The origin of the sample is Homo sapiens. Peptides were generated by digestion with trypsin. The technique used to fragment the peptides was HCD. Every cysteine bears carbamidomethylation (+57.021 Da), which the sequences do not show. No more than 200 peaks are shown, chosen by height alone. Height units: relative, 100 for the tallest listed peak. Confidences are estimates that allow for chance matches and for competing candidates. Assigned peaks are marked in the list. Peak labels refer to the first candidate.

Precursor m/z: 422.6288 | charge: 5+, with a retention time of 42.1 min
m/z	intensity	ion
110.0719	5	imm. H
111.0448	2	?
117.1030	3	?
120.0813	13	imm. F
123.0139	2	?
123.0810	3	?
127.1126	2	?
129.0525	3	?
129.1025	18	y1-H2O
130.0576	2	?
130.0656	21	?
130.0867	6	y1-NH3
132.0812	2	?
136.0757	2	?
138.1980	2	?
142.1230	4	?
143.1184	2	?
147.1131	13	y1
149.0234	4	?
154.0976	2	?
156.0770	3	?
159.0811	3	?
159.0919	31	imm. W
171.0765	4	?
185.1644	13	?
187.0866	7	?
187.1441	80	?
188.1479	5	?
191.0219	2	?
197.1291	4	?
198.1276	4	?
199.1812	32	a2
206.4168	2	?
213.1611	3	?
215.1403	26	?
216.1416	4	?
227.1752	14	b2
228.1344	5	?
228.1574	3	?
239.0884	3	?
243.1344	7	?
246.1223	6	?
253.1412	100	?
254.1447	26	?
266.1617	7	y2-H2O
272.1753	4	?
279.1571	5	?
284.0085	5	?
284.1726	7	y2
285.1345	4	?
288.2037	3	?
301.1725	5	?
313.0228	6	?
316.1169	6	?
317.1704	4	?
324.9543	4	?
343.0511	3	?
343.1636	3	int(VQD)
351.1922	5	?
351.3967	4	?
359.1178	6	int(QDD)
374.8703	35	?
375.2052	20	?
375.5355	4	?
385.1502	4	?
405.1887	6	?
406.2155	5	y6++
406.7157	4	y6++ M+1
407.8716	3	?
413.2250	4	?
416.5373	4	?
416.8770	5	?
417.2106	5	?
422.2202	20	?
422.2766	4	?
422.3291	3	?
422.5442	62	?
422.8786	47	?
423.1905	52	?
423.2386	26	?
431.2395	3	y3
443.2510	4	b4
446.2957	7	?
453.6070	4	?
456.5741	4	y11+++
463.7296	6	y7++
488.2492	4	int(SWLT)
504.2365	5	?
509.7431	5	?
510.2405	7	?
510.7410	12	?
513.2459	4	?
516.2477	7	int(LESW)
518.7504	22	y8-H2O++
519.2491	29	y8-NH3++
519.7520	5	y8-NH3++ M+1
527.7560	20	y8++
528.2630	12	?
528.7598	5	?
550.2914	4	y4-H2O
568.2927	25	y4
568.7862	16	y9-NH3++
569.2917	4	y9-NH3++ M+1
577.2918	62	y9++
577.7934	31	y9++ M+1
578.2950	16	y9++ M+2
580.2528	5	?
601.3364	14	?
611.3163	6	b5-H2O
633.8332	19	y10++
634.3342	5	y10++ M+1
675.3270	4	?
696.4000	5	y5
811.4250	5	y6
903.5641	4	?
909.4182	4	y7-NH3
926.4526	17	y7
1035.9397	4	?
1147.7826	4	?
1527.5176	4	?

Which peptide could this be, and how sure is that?
LLESWLTLVQDDKHFHK
Assignment confidence: very strong, 99%